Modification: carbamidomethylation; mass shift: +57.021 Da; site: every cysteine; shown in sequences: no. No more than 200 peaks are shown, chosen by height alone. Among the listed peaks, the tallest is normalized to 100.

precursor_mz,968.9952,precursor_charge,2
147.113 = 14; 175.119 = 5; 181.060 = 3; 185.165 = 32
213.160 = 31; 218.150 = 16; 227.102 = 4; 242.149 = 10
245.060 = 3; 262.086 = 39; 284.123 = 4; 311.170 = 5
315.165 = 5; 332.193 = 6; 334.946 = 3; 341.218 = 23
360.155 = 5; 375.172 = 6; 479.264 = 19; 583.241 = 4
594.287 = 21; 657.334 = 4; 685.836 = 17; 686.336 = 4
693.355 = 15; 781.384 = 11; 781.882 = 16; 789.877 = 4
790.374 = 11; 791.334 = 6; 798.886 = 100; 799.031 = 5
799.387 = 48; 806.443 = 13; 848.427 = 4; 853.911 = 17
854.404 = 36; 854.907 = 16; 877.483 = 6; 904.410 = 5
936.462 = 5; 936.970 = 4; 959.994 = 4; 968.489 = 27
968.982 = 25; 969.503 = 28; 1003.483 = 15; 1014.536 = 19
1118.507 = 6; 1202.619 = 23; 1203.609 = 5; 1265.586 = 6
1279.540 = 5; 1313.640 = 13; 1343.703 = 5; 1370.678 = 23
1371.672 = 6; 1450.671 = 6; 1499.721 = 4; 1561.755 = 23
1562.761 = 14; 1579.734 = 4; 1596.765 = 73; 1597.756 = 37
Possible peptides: {"VLQPEGPSDHAIVDFNAK": 0.99}
PTMs: none; Calculated monoisotopic mass: 1935.9690 Da; Precursor mass error: +3.5 ppm; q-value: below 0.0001; Species: Myxococcus xanthus; Residues the ladder does not order: V1-L2, P7-D9
Annotation:
y1 147.113
y2 218.150
y3 332.193
y4 479.264
y5 594.287
y6 693.355
y7 806.443
y8 877.483
y9 1014.536
y12 1313.640
y12^2+ 657.334
y13 1370.678
y13^2+ 685.836
y14 1499.721
y15 1596.765
y15^2+ 798.886
b2 213.160
b3 341.218
b13 1343.703
y3-17 315.165
y15-17 1579.734
y15-18^2+ 789.877
y15-17^2+ 790.374
y16-18^2+ 853.911
y16-17^2+ 854.404
a2 185.165
p-18^2+ 959.994
internal-PE 227.102
internal-LQ 242.149
internal-PEG 284.123
y13^2+ iso1 686.336
y15^2+ iso1 799.387
y16-17^2+ iso1 854.907
y13 iso1 1371.672
y15 iso1 1597.756

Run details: The sample derives from Myxococcus xanthus DK 1622. Experimental condition: strain: DK1622 derivative. Proteolytic enzyme: trypsin. The measurements were made on Q Exactive.